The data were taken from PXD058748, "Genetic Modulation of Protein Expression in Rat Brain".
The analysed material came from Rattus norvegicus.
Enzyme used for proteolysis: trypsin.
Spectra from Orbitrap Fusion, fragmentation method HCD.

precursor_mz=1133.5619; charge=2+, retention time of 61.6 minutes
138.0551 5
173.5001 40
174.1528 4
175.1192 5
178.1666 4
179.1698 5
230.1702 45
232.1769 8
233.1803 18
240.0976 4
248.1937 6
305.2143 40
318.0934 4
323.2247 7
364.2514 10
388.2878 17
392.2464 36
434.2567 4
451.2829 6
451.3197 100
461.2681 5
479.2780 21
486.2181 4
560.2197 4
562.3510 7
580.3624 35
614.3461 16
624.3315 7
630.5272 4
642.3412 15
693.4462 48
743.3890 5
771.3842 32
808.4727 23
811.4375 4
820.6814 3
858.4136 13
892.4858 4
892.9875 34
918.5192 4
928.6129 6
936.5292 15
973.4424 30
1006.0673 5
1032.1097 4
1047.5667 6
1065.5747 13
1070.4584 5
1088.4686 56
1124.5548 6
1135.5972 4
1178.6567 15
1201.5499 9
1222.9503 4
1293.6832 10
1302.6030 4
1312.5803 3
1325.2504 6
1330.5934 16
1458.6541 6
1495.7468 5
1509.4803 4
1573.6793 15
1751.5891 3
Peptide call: (tmtpro)-SSYESDDLEQDLEK(tmtpro)
Match probability: 0.99
Modified residues: a TMTpro tag on the N-terminus and a TMTpro tag on K14
Elemental formula: C84[13C]14H154N18[15N]4O38
Calculated mass: 2265.1145 Da
Explained intensity: 71%
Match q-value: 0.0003
Species: Rattus norvegicus
Observed mass: 2265.109 Da
Peak labels: 305.2143 is cleaved tag, 318.0934 is internal SDD, 364.2514 is a1, 392.2464 is b1, 451.2829 is a2, 451.3197 is y1, 461.2681 is b2-H2O, 479.2780 is b2, 486.2181 is internal DLEQ, 562.3510 is y2-H2O, 580.3624 is y2, 614.3461 is a3, 624.3315 is b3-H2O, 642.3412 is b3, 693.4462 is y3, 743.3890 is a4, 771.3842 is b4, 808.4727 is y4, 858.4136 is b5, 918.5192 is y5-H2O, 936.5292 is y5, 973.4424 is b6, 1047.5667 is y6-H2O, 1065.5747 is y6, 1070.4584 is b7-H2O, 1088.4686 is b7, 1124.5548 is precursor-H2O²⁺, 1178.6567 is y7, 1201.5499 is b8, 1293.6832 is y8, 1302.6030 is a9, 1312.5803 is b9-H2O, 1330.5934 is b9, 1458.6541 is b10, 1495.7468 is y10, 1573.6793 is b11